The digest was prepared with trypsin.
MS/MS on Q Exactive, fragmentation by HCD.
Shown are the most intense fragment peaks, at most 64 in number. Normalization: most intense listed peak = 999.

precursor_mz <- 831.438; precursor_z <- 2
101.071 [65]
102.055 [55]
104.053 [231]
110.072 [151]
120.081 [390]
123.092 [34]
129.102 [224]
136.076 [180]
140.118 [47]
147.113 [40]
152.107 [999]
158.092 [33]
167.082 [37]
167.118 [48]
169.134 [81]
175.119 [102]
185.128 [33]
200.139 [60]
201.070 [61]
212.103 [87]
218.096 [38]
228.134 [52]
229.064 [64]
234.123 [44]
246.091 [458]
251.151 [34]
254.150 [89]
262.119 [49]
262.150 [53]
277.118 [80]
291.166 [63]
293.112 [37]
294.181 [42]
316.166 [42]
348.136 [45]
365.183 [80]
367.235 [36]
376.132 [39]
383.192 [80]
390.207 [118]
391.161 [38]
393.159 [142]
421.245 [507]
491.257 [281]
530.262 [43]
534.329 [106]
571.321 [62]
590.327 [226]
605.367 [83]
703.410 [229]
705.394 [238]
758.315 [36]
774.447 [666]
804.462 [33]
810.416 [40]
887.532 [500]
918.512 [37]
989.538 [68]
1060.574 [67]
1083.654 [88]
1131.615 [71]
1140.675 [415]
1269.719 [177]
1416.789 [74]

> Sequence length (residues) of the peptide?
15 residues in total.

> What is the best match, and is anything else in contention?
MNFEGK(cr)IALVTGASR
Estimated confidence: 99%

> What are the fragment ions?
E immonium 102.055
M immonium 104.053
F immonium 120.081
y1-NH3 158.092
y1 175.119
internal-IA 185.128
a2 218.096
b2-NH3 229.064
internal-NF-CO 234.123
b2 246.091
internal-GK(cr) 254.150
internal-NF 262.119
y2 262.150
internal-FE 277.118
y3-NH3 316.166
internal-EGK(cr)-H2O 365.183
internal-GK(cr)I 367.235
b3-NH3 376.132
internal-EGK(cr) 383.192
y4 390.207
internal-NFE 391.161
b3 393.159
y5 491.257
internal-FEGK(cr) 530.262
y6 590.327
y7 703.410
b6-NH3 758.315
y8 774.447
y9 887.532
y10 1083.654
y11 1140.675
y12 1269.719
y13 1416.789

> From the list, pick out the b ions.
b2 and b3.

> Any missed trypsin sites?
No.

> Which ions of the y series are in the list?
y1, y2, y4, y5, y6, y7, y8, y9, y10, y11, y12 and y13.

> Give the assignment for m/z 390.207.
The peak at m/z 390.207 is the ion y4, which here means the last 4 residues (GASR), charge 1+.